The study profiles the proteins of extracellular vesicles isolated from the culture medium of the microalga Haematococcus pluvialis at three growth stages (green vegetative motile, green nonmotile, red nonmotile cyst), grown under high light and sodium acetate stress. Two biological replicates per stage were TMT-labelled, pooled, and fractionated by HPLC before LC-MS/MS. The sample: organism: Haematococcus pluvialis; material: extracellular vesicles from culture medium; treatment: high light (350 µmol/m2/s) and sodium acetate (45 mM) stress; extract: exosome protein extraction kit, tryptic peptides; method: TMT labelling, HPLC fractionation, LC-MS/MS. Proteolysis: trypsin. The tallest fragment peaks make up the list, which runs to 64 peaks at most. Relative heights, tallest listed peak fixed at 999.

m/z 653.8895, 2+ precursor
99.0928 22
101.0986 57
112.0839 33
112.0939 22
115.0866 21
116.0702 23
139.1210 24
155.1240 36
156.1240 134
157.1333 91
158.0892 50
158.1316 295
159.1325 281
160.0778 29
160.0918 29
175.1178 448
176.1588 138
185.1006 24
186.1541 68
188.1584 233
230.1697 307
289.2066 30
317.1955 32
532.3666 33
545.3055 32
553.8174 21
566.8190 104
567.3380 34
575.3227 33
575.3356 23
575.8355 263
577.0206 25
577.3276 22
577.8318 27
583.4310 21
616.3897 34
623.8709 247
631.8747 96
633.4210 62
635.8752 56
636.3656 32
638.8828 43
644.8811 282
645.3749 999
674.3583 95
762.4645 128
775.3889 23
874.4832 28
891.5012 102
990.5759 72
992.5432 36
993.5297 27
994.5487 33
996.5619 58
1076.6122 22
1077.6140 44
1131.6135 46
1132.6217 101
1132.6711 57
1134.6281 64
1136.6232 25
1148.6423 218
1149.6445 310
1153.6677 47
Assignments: {"158.0892": "y1-NH3", "175.1178": "y1", "230.1697": "tag ion", "289.2066": "a1", "317.1955": "b1", "532.3666": "y2", "545.3055": "b3", "616.3897": "y3-NH3", "633.4210": "y3", "644.8811": "precursor-H2O++", "645.3749": "precursor-NH3++", "674.3583": "b4", "762.4645": "y4", "775.3889": "b5", "874.4832": "y5-NH3", "891.5012": "y5", "990.5759": "y6", "1132.6711": "b6"}
Candidates:
  (tmt)-SVEETK(tmt)R	98%
Chemical formula: C50[13C]8H101N13[15N]2O18
Backbone bonds with an ion: 6 of 6
Precursor neutral mass: 1305.764 Da